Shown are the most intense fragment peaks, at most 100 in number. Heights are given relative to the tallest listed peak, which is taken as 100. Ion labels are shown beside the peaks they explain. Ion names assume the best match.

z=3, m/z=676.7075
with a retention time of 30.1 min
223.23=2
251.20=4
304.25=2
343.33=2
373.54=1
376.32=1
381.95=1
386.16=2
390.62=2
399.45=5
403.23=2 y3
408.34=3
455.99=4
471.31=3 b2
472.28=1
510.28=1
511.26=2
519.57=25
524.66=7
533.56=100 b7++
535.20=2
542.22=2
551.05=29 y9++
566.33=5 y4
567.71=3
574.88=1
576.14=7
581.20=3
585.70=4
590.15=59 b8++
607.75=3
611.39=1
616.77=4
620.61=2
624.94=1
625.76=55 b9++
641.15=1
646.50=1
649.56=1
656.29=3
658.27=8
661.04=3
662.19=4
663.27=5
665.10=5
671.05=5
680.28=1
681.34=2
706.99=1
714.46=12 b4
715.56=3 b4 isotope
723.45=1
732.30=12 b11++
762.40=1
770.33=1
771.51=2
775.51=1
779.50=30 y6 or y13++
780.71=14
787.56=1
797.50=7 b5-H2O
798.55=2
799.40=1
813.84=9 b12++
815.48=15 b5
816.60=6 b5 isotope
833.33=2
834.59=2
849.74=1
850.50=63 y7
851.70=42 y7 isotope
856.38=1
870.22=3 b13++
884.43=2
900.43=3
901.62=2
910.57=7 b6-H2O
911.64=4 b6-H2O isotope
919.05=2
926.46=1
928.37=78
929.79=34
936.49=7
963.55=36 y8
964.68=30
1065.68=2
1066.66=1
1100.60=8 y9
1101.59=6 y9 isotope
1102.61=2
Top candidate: (tmt)-LQNETLHLAVNYIDR
Est. probability: 99%
Calculated mass: 2027.1003 Da | Error: +0.2 ppm | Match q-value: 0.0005 | Protein: Cyclin-A2 (CCNA2, P20248) | Position in protein: 227-241 | Order taken from the database: L1-Q2, N3-E4, V10-N11, D14-R15

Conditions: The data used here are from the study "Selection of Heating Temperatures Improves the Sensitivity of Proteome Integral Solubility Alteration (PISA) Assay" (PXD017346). Material from Homo sapiens was analysed. The sample: material: cell line lysate. The sample was digested using trypsin. The fragmentation method was CID, and the measurements were made on Orbitrap Fusion. Expect fragment mass errors of up to 0.5 m/z.